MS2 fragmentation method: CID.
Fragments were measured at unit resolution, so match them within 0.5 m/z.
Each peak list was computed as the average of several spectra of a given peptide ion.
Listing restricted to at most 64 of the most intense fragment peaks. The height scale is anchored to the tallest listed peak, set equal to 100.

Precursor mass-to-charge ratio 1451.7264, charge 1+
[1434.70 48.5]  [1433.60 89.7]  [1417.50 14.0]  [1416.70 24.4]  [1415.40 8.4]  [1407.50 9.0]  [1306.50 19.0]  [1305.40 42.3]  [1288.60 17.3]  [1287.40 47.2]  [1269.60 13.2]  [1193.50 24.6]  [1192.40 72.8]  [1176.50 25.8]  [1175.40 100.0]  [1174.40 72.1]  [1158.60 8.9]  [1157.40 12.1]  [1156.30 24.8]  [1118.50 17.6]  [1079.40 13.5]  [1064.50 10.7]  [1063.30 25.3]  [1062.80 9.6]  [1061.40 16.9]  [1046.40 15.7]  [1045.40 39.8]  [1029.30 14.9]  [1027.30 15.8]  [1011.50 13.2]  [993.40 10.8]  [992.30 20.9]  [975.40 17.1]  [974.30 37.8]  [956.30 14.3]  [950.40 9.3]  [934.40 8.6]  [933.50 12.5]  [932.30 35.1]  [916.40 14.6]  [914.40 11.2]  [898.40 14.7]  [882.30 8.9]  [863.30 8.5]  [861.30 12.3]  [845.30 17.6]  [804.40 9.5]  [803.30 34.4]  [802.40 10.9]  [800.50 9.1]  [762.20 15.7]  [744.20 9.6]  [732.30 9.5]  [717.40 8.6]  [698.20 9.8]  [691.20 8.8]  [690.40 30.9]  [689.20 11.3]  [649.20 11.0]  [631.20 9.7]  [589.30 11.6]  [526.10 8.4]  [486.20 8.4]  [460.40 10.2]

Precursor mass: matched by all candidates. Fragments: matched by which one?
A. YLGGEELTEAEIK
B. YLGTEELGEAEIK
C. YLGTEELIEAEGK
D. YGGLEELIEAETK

A = YLGGEELTEAEIK. Counting the matched b and y ions gives 16 for A, 10 for B, 4 for C and 9 for D.

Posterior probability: 99%
Peak labels: 589.30 (y(5)); 690.40 (y(6)); 803.30 (y(7)); 932.30 (y(8)); 1061.40 (y(9)); 1118.50 (y(10)); 1175.40 (y(11)); 649.20 (b(6)); 762.20 (b(7)); 863.30 (b(8)); 992.30 (b(9)); 1063.30 (b(10)); 1192.40 (b(11)); 1305.40 (b(12)); 914.40 (y(8)-H2O); 631.20 (b(6)-H2O); 744.20 (b(7)-H2O); 845.30 (b(8)-H2O); 974.30 (b(9)-H2O); 1045.40 (b(10)-H2O); 1174.40 (b(11)-H2O); 1287.40 (b(12)-H2O); 1433.60 (parent-H2O); 804.40 (y(7) isotope); 975.40 (b(9)-H2O isotope); 993.40 (b(9) isotope); 1046.40 (b(10)-H2O isotope); 1064.50 (b(10) isotope); 1176.50 (y(11) isotope); 1193.50 (b(11) isotope); 1306.50 (b(12) isotope)